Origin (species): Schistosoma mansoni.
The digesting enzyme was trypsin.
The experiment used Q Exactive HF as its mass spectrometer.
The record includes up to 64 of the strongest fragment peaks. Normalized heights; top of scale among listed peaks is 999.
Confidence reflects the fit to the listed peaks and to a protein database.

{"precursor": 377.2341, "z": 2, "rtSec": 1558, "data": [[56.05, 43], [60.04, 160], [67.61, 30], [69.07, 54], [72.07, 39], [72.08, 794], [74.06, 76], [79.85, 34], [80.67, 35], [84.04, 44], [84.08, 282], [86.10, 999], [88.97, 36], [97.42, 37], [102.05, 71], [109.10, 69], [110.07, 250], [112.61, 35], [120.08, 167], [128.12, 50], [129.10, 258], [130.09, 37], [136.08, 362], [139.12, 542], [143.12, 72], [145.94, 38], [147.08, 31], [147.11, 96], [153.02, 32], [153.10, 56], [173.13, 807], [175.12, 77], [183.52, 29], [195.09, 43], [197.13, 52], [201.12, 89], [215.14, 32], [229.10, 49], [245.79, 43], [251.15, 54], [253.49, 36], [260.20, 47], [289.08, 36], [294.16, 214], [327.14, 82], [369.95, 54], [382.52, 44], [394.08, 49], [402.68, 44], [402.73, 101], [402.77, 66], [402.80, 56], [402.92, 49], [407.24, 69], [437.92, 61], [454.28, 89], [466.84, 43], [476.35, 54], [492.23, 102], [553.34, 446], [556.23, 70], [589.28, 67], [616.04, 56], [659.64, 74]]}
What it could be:
1. SIVGHLK: 80%
2. other: 20%
Precursor neutral mass: 752.454 Da
Peak identities: 147.11 is y(1) +K, 260.20 is y(2) +L, 454.28 is y(4) +GH, 553.34 is y(5) +V, 201.12 is b(2) +SI, 129.10 is y(1)-H2O, 130.09 is y(1)-NH3, 60.04 is a(1), 173.13 is a(2), 195.09 is internal GH, 251.15 is internal HL, 294.16 is internal VGH, 407.24 is internal IVGH, 72.08 is imm V, 84.08 is imm K-NH3, 86.10 is imm L/I, 110.07 is imm H